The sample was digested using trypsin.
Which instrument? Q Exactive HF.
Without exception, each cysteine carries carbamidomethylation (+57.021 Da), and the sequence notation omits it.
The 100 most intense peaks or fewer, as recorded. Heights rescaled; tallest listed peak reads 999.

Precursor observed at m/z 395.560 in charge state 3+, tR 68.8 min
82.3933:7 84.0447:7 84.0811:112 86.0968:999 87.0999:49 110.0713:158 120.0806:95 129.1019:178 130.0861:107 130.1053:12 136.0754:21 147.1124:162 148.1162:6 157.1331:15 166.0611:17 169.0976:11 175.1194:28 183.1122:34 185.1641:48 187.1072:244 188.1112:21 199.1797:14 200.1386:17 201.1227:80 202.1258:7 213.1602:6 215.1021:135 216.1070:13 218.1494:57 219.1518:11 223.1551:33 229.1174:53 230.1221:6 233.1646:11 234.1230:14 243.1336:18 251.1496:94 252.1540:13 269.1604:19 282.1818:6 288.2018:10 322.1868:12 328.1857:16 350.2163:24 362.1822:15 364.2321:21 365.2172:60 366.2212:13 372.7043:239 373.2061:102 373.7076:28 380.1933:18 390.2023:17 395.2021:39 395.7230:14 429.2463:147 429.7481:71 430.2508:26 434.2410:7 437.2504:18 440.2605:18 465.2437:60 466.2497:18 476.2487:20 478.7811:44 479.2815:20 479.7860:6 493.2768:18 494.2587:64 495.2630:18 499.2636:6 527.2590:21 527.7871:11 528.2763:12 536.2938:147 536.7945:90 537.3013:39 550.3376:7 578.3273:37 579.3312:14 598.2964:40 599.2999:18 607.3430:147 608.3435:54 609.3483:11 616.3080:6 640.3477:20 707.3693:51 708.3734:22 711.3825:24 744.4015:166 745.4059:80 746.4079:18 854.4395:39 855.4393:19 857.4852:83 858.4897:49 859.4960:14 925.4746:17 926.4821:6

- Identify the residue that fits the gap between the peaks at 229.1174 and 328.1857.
  Subtraction gives 99.0683, which matches the residue mass of valine (V) (99.0684).

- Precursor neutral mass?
  Take the m/z, subtract 1.00728, multiply what remains by 3, and you get 1183.658 Da.

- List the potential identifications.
  IDVLHLEFAK, probability 99%

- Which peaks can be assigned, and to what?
  147.1124: y1, 218.1494: y2, 365.2172: y3, 183.1122: y3++, 494.2587: y4, 607.3430: y5, 744.4015: y6, 372.7043: y6++, 857.4852: y7, 429.2463: y7++, 478.7811: y8++, 536.2938: y9++, 229.1174: b2, 328.1857: b3, 578.3273: b5, 129.1019: y1-H2O, 130.0861: y1-NH3, 200.1386: y2-H2O, 476.2487: y4-H2O, 201.1227: a2, 185.1641: internal-VL-CO, 187.1072: internal-DV-CO, 213.1602: internal-VL, 215.1021: internal-DV, 223.1551: internal-LH-CO, 243.1336: internal-LE, 251.1496: internal-LH, 350.2163: internal-VLH, 362.1822: internal-HLE-H2O, 364.2321: internal-LHL, 380.1933: internal-HLE, 390.2023: internal-LEF, 465.2437: internal-DVLH, 493.2768: internal-LHLE, 527.2590: internal-HLEF, 84.0447: imm(E-H2O), 84.0811: imm(K-NH3), 86.0968: imm(L/I), 110.0713: imm(H), 120.0806: imm(F), 87.0999: imm(L/I) M+1, 130.1053: y1-H2O M+1, 148.1162: y1 M+1, 188.1112: internal-DV-CO M+1, 202.1258: a2 M+1, 216.1070: internal-DV M+1, 219.1518: y2 M+1, 230.1221: b2 M+1, 252.1540: internal-LH M+1, 366.2212: y3 M+1, 373.2061: y6++ M+1, 373.7076: y6++ M+2, 429.7481: y7++ M+1, 430.2508: y7++ M+2, 466.2497: internal-DVLH M+1, 479.2815: y8++ M+1, 479.7860: y8++ M+2, 495.2630: y4 M+1, 536.7945: y9++ M+1, 537.3013: y9++ M+2, 579.3312: b5 M+1, 608.3435: y5 M+1, 609.3483: y5 M+2, 745.4059: y6 M+1, 746.4079: y6 M+2, 858.4897: y7 M+1, 859.4960: y7 M+2

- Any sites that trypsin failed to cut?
  No missed sites.

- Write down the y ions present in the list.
  y1, y2, y3, y4, y5, y6, y7, y8 and y9.

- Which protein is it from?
  Alpha-actinin, sarcomeric (A0A7M7QDL0), residues 536 to 545 (other genes whose proteins hold it: 2).

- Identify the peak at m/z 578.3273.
  Ion b5 is the peak at m/z 578.3273: the first 5 residues (IDVLH), charge 1+.